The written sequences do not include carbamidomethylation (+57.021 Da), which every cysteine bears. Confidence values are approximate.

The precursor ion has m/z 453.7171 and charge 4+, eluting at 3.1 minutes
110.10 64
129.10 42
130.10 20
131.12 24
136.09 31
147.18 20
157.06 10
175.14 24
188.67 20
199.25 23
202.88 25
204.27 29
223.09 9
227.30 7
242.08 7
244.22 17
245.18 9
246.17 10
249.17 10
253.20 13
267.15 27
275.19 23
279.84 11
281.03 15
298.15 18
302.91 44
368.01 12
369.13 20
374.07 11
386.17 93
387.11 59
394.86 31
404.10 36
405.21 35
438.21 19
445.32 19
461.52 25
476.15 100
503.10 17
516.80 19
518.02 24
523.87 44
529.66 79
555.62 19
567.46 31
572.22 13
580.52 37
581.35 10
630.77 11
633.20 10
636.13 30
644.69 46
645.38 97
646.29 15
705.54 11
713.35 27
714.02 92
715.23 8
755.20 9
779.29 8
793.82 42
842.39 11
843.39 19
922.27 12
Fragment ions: 175.14: y1 +R; 302.91: y2 +Q; 374.07: y3 +A; 503.10: y4 +E; 580.52: y9++; 644.69: y10++ +E; 713.35: y11++ +H; 476.15: y11+++; 793.82: y12++ +C; 227.30: b2 +IL; 755.20: b12++; 157.06: y1-H2O; 369.13: b3-H2O; 110.10: imm H
Matches:
1) ILCHEQQDREEAQR - 0.99
Modified residues: only the fixed ones
Molecular formula: C72H118N26O27S
Calculated mass: 1810.8380 Da
Share of listed intensity explained: 26%
Backbone bonds with an ion: 8 of 13
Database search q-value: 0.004
Precursor neutral mass: 1810.839 Da
Order taken from the database: Q6-E10

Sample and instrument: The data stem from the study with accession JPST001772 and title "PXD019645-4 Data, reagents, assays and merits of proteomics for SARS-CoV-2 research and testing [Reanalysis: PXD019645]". Peptides were produced with trypsin as the protease. The mass spectrometer was Orbitrap Fusion Lumos. Low-resolution MS/MS; allow 0.5 m/z on fragment masses.